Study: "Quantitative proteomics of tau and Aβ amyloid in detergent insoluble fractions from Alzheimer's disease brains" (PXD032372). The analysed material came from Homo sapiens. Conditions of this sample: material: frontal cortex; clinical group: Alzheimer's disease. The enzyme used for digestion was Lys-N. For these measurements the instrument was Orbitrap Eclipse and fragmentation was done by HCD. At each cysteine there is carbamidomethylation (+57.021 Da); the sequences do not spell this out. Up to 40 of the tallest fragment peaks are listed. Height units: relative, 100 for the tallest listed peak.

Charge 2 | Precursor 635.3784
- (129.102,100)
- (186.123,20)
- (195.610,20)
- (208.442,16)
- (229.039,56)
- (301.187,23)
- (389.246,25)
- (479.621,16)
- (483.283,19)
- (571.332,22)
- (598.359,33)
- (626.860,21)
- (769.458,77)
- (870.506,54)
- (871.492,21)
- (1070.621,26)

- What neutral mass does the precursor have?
  Take the m/z, subtract 1.00728, multiply what remains by 2, and you get 1268.742 Da.

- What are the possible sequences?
  KATVTPSPVKGKG (confident, 99%)

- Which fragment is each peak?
  m/z 186.123: y2-H2O
m/z 301.187: b3
m/z 389.246: y4
m/z 571.332: y12^2
m/z 598.359: b6
m/z 626.860: precursor-NH3^2
m/z 769.458: y8
m/z 870.506: y9
m/z 1070.621: y11

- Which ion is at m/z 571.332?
  m/z: 571.332 | Ion: y12^2 | Description: the last 12 residues (ATVTPSPVKGKG), charge 2+

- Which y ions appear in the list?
  y4, y8, y9, y11 and y12.

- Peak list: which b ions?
  b3 and b6.

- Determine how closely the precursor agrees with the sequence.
  Theoretical m/z = 635.3799, thus error = -2.4 ppm.